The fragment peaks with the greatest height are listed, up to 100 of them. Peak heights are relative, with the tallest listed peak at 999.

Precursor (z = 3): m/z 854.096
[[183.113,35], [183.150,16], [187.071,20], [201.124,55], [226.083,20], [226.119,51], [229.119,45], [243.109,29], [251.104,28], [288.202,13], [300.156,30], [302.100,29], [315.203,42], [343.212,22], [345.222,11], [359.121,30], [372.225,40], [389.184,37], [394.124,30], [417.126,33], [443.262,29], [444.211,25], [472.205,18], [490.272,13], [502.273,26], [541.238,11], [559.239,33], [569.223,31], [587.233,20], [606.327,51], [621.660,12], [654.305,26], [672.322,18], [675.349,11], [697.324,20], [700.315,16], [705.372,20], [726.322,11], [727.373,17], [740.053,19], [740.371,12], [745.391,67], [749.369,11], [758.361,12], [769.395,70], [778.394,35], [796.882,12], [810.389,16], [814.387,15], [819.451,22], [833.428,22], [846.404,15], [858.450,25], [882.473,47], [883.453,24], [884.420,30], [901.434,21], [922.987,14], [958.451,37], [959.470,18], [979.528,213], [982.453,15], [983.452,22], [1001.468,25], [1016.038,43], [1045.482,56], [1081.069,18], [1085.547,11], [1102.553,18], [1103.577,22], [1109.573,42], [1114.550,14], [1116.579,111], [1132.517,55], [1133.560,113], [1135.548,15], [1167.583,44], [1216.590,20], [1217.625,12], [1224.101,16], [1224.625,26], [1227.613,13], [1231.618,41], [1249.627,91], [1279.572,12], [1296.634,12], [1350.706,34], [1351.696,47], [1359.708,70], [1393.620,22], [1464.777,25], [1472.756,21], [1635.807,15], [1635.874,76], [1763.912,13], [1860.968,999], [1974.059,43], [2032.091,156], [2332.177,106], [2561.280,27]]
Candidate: LDN(deam)GEGLPQYIKDHPIYYAGPAK (0.60); alternatively another sequence or form (0.40)
Measured neutral mass: 2559.266 Da
Annotation:
y3: 315.20
y4: 372.23
y5: 443.26
y6: 606.33
y7: 769.40
y8: 882.47
y9: 979.53
y9(2+): 490.27
y10: 1116.58
y11: 1231.62
y12: 1359.71
y14: 1635.87
y15: 1763.91
y16: 1860.97
y17: 1974.06
y18(2+): 1016.04
y21: 2332.18
y22(2+): 1224.10
b2: 229.12
b6: 587.23
b7: 700.32
b6-H2O: 569.22
b20-H2O(2+): 1114.55
a2: 201.12
a6: 559.24
a7: 672.32
GE internal: 187.07
PQ internal: 226.12
EGL internal: 300.16
N(deam)GE internal: 302.10
N(deam)GEG internal: 359.12
PQY internal: 389.18
DN(deam)GE internal: 417.13
PQYIKD internal: 745.39

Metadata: The sample under study is from Enterobacter cloacae. Sample details: strain: ATCC 23355; material: cell lysate; extract: streptavidin enrichment of click-labelled proteins. Proteolytic enzyme: trypsin. The data come from Q Exactive Plus. Peaks come from MaxQuant's processed lists, in which most multiply charged fragments are given as 1+.